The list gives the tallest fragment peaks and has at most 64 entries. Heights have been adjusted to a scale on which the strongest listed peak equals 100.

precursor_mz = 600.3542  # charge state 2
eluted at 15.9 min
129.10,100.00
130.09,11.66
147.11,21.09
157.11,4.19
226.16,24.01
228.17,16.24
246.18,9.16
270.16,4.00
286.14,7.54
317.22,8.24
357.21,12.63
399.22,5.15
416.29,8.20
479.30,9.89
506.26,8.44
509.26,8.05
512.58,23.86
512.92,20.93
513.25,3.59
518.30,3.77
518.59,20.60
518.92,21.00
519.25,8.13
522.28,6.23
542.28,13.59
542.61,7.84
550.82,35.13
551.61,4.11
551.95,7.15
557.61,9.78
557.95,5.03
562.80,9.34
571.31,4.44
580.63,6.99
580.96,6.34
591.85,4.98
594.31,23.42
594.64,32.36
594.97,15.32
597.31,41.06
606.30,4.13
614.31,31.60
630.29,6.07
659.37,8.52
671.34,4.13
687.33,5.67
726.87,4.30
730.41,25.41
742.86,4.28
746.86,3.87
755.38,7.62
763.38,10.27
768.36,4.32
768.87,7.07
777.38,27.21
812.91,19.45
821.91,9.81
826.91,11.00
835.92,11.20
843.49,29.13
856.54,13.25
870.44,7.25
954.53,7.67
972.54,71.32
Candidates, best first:
1. VKEIANEVGLK: 99%
PTMs: none; Formula: C53H94N14O17; Mass error: +1.4 ppm; Matched intensity: 40%; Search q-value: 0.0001; Species: Methanococcus maripaludis; Measured neutral mass: 1198.694 Da
Ion assignments:
129.10,100.00 (y1-H2O)
130.09,11.66 (y1-NH3)
147.11,21.09 (y1)
157.11,4.19 (?)
226.16,24.01 (?)
228.17,16.24 (b2)
246.18,9.16 (?)
270.16,4.00 (?)
286.14,7.54 (internal-EVG)
317.22,8.24 (y3)
357.21,12.63 (b3)
399.22,5.15 (internal-EVGL)
416.29,8.20 (y4)
479.30,9.89 (?)
506.26,8.44 (?)
509.26,8.05 (?)
512.58,23.86 (?)
512.92,20.93 (?)
513.25,3.59 (?)
518.30,3.77 (?)
518.59,20.60 (?)
518.92,21.00 (?)
519.25,8.13 (?)
522.28,6.23 (?)
542.28,13.59 (?)
542.61,7.84 (?)
550.82,35.13 (y10²⁺)
551.61,4.11 (?)
551.95,7.15 (?)
557.61,9.78 (?)
557.95,5.03 (?)
562.80,9.34 (?)
571.31,4.44 (?)
580.63,6.99 (?)
580.96,6.34 (?)
591.85,4.98 (parent-NH3²⁺)
594.31,23.42 (?)
594.64,32.36 (?)
594.97,15.32 (?)
597.31,41.06 (?)
606.30,4.13 (?)
614.31,31.60 (?)
630.29,6.07 (?)
659.37,8.52 (y6)
671.34,4.13 (?)
687.33,5.67 (?)
726.87,4.30 (?)
730.41,25.41 (y7)
742.86,4.28 (?)
746.86,3.87 (?)
755.38,7.62 (?)
763.38,10.27 (?)
768.36,4.32 (?)
768.87,7.07 (?)
777.38,27.21 (?)
812.91,19.45 (?)
821.91,9.81 (?)
826.91,11.00 (?)
835.92,11.20 (?)
843.49,29.13 (y8)
856.54,13.25 (?)
870.44,7.25 (?)
954.53,7.67 (y9-H2O)
972.54,71.32 (y9)

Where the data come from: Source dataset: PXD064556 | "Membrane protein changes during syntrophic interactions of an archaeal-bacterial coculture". The study's record names Nitratidesulfovibrio vulgaris str. Hildenborough and Methanococcus maripaludis S2. Recorded for this sample: treatment: monoculture; material: whole cells; medium: CCMA medium, anaerobic, 37 °C; time: stationary phase. Cleavage enzyme: trypsin. Fragmentation by HCD; spectra measured on Orbitrap Exploris 480.